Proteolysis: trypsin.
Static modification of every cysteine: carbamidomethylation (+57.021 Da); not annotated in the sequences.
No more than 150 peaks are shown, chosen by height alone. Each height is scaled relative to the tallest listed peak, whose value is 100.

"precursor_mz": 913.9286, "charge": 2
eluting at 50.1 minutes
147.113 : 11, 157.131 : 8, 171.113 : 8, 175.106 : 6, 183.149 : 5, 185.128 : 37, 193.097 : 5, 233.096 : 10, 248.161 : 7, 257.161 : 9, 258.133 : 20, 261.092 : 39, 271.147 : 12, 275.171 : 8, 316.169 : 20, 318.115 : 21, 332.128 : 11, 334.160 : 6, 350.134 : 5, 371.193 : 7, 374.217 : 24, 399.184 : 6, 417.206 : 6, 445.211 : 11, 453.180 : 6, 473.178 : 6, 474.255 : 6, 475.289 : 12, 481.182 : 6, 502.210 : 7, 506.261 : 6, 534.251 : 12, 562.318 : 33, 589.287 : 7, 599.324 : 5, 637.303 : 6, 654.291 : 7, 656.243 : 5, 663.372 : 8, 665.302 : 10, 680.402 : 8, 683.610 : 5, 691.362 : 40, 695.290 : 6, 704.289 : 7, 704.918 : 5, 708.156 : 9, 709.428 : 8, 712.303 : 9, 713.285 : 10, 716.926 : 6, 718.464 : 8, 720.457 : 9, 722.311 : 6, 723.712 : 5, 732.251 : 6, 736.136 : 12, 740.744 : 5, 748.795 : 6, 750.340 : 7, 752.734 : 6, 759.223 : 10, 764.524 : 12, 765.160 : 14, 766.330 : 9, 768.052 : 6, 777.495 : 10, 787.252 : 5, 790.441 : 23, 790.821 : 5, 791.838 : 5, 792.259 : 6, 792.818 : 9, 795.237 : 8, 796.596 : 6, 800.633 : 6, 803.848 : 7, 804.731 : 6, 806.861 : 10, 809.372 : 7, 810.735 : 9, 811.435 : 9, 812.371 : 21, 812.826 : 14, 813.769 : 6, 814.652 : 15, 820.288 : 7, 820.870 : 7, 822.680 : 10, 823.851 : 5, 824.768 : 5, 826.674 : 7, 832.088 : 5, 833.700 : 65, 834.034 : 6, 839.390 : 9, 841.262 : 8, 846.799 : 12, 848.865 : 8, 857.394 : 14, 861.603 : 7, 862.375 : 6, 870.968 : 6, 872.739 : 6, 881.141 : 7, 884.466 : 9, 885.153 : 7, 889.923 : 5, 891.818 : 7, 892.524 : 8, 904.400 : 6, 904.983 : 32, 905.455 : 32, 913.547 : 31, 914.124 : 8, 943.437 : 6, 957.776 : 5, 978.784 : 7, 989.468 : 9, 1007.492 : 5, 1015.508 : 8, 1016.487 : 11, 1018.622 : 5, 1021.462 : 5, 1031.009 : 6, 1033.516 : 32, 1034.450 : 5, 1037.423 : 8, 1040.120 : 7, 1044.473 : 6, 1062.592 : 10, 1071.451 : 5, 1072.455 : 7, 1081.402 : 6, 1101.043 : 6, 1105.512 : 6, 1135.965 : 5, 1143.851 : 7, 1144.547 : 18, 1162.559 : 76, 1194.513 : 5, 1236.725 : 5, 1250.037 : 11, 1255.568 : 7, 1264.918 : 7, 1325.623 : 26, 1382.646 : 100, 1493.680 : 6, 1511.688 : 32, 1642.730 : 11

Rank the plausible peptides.
- LAMEGYEQDVESTVQK - near certain, 99%

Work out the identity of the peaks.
[(1382.646, "y12"), (1162.559, "y10"), (691.362, "y6"), (261.092, "internal-ME"), (185.128, "b2"), (562.318, "y5"), (905.455, "y8"), (1511.688, "y13"), (1033.516, "y9"), (1325.623, "y11"), (316.169, "b3"), (1144.547, "y10-H2O"), (857.394, "y15++"), (475.289, "y4"), (1016.487, "y9-NH3"), (1642.730, "y14"), (332.128, "internal-AME"), (147.113, "y1"), (445.211, "b4"), (665.302, "b6"), (233.096, "internal-ME-CO"), (257.161, "y2-H2O"), (1037.423, "b9"), (157.131, "a2"), (1015.508, "y9-H2O"), (848.865, "y15-NH3++"), (275.171, "y2"), (637.303, "a6"), (1493.680, "y13-H2O"), (350.134, "internal-EGY")]